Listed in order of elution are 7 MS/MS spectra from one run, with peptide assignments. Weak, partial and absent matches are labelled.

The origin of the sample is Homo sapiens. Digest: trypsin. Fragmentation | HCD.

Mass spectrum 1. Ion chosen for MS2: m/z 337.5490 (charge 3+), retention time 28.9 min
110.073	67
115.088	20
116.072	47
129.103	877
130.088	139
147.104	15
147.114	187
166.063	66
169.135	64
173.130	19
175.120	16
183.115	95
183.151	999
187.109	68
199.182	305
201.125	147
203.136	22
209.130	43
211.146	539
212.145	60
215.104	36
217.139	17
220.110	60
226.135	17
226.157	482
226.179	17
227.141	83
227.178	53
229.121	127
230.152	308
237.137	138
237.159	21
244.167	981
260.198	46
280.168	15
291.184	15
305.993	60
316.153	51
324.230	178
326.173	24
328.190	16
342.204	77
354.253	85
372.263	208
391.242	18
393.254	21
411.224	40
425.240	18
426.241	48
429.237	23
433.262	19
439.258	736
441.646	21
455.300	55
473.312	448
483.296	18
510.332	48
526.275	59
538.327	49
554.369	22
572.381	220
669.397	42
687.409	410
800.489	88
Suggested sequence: PILDVTKPK
Match probability: 0.99
Error: +7.9 ppm
Protein: Leucine zipper transcription factor-like protein 1 (LZTFL1, Q9NQ48)
Neutral mass: 1009.625 Da
Fragment annotation: y1-H2O 129.103 | y1-NH3 130.088 | y1 147.114 | int. VT-CO 173.130 | int. VT-H2O 183.115 | a2 183.151 | int. DV-CO 187.109 | int. IL-CO 199.182 | int. VT 201.125 | b2 211.146 | int. DV 215.104 | y2-H2O 226.157 | y2-NH3 227.141 | int. IL 227.178 | int. LD 229.121 | int. TK 230.152 | y4++ 237.159 | y2 244.167 | int. DVT 316.153 | b3 324.230 | int. LDV 328.190 | int. ILD 342.204 | y3-H2O 354.253 | y3 372.263 | int. LDVT 429.237 | b4 439.258 | y4-H2O 455.300 | y4 473.312 | a5 510.332 | b5 538.327 | y5-H2O 554.369 | y5 572.381 | y6-H2O 669.397 | y6 687.409 | y7 800.489

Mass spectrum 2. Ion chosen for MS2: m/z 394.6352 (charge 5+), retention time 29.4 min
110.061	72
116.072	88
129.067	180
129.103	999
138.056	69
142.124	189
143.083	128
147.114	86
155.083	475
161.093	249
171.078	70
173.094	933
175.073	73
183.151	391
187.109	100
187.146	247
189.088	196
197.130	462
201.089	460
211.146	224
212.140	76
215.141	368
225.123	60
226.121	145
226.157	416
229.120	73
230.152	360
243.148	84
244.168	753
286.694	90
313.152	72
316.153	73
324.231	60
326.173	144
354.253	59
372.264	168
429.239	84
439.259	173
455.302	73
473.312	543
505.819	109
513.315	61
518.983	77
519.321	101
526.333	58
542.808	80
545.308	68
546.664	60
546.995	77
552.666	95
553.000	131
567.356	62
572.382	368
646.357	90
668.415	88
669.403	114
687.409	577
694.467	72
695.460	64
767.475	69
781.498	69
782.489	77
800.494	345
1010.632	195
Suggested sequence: AEITSSNKKPILDVTKPK
Match probability: 0.99
Error: +7.1 ppm
Protein: Leucine zipper transcription factor-like protein 1 (LZTFL1, Q9NQ48)
Neutral mass: 1968.140 Da
Fragment annotation: y1-H2O 129.103 | y1 147.114 | a2 173.094 | b2 201.089 | y2-H2O 226.157 | y2 244.168 | y5++ 286.694 | int. DVT 316.153 | int. PIL 324.231 | y3-H2O 354.253 | y3 372.264 | int. LDVT 429.239 | int. PILD 439.259 | y4-H2O 455.302 | y4 473.312 | y9++ 505.819 | y14+++ 518.983 | y14+++ isotope 519.321 | y15+++ 552.666 | y15+++ isotope 553.000 | y5 572.382 | y6-H2O 669.403 | y6 687.409 | y7-H2O 782.489 | y7 800.494 | y9 1010.632

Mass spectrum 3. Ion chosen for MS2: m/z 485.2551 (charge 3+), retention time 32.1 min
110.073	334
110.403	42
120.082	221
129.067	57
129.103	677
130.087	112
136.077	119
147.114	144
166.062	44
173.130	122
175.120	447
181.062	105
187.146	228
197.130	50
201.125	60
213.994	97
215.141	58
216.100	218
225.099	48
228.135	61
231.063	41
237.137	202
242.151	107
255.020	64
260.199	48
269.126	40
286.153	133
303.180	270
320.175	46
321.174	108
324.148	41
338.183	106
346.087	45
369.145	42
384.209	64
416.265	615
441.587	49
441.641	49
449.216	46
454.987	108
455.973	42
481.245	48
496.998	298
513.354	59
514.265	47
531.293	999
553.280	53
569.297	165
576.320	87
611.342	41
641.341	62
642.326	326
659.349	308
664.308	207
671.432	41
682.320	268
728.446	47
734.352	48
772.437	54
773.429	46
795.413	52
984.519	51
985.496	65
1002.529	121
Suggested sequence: SQVHTELQDLQR
Match probability: 0.99
Error: +7.8 ppm
Protein: Centrosome-associated protein CEP250 (CEP250, Q9BV73)
Neutral mass: 1452.743 Da
Fragment annotation: imm. H 110.073 | y1 175.120 | b2 216.100 | int. QV 228.135 | int. VH 237.137 | int. LQ 242.151 | y2-NH3 286.153 | y2 303.180 | int. VHT-H2O 320.175 | y5-H2O++ 321.174 | int. VHT 338.183 | y3 416.265 | int. HTEL 481.245 | y4-NH3 514.265 | y4 531.293 | b5 553.280 | y5-H2O 641.341 | y5-NH3 642.326 | y5 659.349 | b6-H2O 664.308 | b6 682.320 | y6 772.437 | b7 795.413 | y8-H2O 984.519 | y8-NH3 985.496 | y8 1002.529

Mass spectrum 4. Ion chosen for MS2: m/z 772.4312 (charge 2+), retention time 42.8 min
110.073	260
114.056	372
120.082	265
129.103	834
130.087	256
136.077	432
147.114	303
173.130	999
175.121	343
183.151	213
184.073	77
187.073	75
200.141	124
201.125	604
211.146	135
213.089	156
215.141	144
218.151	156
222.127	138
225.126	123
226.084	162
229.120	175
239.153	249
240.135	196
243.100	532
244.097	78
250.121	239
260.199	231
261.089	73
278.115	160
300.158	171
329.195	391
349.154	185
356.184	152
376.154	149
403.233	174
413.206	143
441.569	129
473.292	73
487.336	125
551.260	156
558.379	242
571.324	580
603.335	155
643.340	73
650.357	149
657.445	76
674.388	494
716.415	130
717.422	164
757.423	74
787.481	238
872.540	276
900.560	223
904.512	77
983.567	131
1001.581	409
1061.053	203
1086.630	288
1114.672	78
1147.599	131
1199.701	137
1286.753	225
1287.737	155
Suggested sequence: KQSLGELIGTLNAAK isolated at M+1
Match probability: 0.80
Next best: KQ(+0.98)SLGELIGTLNAAK, probability 0.10
Deamidation and a 13C precursor both add about 1 Da.
Protein: Triosephosphate isomerase (TPI1, P60174)
Neutral mass: 1542.848 Da (M+1 peak)
Fragment annotation, assuming the first: y1-H2O 129.103 | y1-NH3 130.087 | y1 147.114 | y2-H2O 200.141 | y2-NH3 201.125 | y2 218.151 | b2-H2O 239.153 | b2-NH3 240.135 | int. LGE 300.158 | y4 403.233 | b6 643.340 | y7 674.388 | y8 787.481 | y9 900.560 | y11 1086.630 | y12 1199.701 | y13 1286.753

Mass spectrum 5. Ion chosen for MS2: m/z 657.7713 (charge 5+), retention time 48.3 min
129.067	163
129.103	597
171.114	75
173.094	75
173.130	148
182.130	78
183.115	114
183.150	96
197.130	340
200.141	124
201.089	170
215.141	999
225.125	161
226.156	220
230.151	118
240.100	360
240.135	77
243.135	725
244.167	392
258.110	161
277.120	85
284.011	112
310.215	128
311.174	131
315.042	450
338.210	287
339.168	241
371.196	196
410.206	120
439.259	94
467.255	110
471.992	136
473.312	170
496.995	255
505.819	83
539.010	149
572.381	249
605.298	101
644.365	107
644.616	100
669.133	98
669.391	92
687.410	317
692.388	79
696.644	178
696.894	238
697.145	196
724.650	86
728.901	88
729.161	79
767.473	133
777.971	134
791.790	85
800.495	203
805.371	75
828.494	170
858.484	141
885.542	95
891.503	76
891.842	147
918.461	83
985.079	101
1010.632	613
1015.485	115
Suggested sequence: ELLEQVAEFEKAEITSSNKKPILDVTKPK
Match probability: 0.90
Error: +8.7 ppm
Protein: Leucine zipper transcription factor-like protein 1 (LZTFL1, Q9NQ48)
Neutral mass: 3283.820 Da
Fragment annotation: y1-H2O 129.103 | int. VA 171.114 | int. AE-CO 173.094 | int. KA 200.141 | int. AE 201.089 | a2 215.141 | b2-H2O 225.125 | y2-H2O 226.156 | int. TK 230.151 | int. EQ-H2O 240.100 | b2 243.135 | y2 244.167 | int. EQ 258.110 | int. EF 277.120 | b3-H2O 338.210 | int. LEQ 371.196 | int. PILD 439.259 | b4-H2O 467.255 | y4 473.312 | y9++ 505.819 | y5 572.381 | y6-H2O 669.391 | y6 687.410 | y14++ 777.971 | y21+++ 791.790 | y7 800.495 | y15++ 828.494 | y23+++ 858.484 | y24+++ 891.503 | y24+++ isotope 891.842 | y18++ 985.079 | y9 1010.632

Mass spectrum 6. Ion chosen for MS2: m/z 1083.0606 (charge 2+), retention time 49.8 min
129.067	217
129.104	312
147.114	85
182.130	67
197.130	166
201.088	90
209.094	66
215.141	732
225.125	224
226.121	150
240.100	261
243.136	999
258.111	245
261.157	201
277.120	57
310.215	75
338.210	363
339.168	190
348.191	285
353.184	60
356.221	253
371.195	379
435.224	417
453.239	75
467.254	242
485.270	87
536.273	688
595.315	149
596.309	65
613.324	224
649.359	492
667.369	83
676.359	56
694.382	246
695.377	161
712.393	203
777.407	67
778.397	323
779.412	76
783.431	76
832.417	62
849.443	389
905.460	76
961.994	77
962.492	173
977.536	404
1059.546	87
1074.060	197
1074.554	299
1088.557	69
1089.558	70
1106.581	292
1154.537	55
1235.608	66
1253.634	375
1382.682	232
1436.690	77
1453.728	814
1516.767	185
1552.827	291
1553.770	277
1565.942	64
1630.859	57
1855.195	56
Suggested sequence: ELLEQVAEFEKAEITSSNK
Match probability: 0.99
Error: +7.7 ppm
Protein: Leucine zipper transcription factor-like protein 1 (LZTFL1, Q9NQ48)
Neutral mass: 2164.107 Da
Fragment annotation: y1-H2O 129.104 | y1 147.114 | int. AE 201.088 | a2 215.141 | b2-H2O 225.125 | int. EQ-H2O 240.100 | b2 243.136 | int. EQ 258.111 | y2 261.157 | int. EF 277.120 | b3-H2O 338.210 | y3 348.191 | int. LEQ-H2O 353.184 | b3 356.221 | int. LEQ 371.195 | y4 435.224 | b4-H2O 467.254 | b4 485.270 | y5 536.273 | b5-H2O 595.315 | b5 613.324 | y6 649.359 | b6-H2O 694.382 | b6-NH3 695.377 | b6 712.393 | y7 778.397 | b7 783.431 | y8-NH3 832.417 | y8 849.443 | y16++ 905.460 | y17++ 961.994 | y17++ isotope 962.492 | y9 977.536 | b9 1059.546 | prec-H2O++ 1074.060 | prec-NH3++ 1074.554 | y10-H2O 1088.557 | y10-NH3 1089.558 | y10 1106.581 | y11 1253.634 | y12 1382.682 | y13-NH3 1436.690 | y13 1453.728 | b13 1516.767

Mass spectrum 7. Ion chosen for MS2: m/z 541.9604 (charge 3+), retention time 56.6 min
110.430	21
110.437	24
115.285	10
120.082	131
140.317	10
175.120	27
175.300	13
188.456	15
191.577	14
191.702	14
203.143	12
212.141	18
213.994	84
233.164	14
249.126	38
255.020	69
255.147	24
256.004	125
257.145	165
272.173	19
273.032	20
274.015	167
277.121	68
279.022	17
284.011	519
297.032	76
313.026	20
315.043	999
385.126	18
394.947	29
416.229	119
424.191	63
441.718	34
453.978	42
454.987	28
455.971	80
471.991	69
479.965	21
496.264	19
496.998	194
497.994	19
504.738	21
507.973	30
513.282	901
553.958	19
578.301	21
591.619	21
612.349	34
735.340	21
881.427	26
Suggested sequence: FEFIFTNLVPGSPR
Match probability: 0.99
Error: +8.4 ppm
Protein: BBSome complex member BBS5 (BBS5, Q8N3I7)
Neutral mass: 1622.859 Da
Fragment annotation: imm. F 120.082 | y1 175.120 | a2 249.126 | y2-NH3 255.147 | y5++ 257.145 | y2 272.173 | b2 277.121 | y4 416.229 | b3 424.191 | y5 513.282 | y6 612.349 | b7-H2O 881.427